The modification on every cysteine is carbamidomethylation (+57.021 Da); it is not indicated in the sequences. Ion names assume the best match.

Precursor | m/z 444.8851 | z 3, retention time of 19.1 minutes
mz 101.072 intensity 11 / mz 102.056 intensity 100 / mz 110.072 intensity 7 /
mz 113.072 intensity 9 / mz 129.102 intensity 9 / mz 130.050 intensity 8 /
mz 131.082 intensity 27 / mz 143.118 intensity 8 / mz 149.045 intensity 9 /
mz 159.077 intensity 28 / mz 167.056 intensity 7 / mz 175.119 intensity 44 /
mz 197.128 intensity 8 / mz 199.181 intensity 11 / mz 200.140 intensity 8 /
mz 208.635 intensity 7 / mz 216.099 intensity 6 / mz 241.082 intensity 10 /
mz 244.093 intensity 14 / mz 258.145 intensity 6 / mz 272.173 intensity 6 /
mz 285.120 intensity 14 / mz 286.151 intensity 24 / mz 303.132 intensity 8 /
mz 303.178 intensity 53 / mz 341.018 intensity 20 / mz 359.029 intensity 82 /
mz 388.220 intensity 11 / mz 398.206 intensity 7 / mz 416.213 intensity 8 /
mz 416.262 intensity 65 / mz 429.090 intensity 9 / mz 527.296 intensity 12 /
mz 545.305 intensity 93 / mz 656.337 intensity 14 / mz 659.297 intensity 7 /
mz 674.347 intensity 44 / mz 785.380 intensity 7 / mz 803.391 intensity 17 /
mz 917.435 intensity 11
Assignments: [(101.072, "Imm-Q"), (102.056, "Imm-E"), (131.082, "a2"), (159.077, "b2"), (175.119, "y1"), (208.635, "y3++"), (216.099, "int NE-CO"), (244.093, "int NE"), (258.145, "int SGL"), (285.120, "b4-H2O"), (286.151, "y2-NH3"), (303.132, "b4"), (303.178, "y2"), (388.220, "a5"), (398.206, "b5-H2O"), (416.213, "b5"), (416.262, "y3"), (527.296, "y4-H2O"), (545.305, "y4"), (656.337, "y5-H2O"), (659.297, "b7"), (674.347, "y5"), (785.380, "y6-H2O"), (803.391, "y6"), (917.435, "y7")]
Proposed peptide: ASSGLNEEEIQR (very strong, 99%)
Modifications: none; Mass error: +1.3 ppm; Neutral mass: 1331.633 Da; Stretches of unproven order: A1-S2, S3-G4

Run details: organism=Photorhabdus laumondii. Digestion enzyme: trypsin. The mass spectrometer was Q Exactive.